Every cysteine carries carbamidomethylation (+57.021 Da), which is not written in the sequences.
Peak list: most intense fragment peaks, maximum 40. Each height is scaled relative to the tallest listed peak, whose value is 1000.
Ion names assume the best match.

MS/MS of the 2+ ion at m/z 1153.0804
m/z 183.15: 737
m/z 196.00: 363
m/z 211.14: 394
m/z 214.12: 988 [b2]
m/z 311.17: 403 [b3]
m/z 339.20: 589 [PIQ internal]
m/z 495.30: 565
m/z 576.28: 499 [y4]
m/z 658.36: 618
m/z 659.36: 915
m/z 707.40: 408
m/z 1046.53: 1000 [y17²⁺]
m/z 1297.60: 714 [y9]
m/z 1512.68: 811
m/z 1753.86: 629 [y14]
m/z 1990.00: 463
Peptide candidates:
1. VNPIQGLASKWDYEKNEWK: very likely
Formula: C106H157N27O31 | Share of listed intensity explained: 48% | Backbone bonds with an ion: 5 of 18 | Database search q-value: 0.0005 | From protein: Cytochrome c oxidase subunit 4 isoform 1, mitochondrial (COX4I1, P13073) | Residues: 150-168 | Precursor neutral mass: 2304.146 Da

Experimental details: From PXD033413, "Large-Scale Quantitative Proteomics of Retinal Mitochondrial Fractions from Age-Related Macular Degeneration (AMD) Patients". Organism: Homo sapiens. Recorded for this sample: material: retinal pigment epithelium, organelle-enriched fraction; clinical group: no AMD (Minnesota Grading System stage 1). Enzyme: trypsin. Instrument | Orbitrap Fusion Lumos.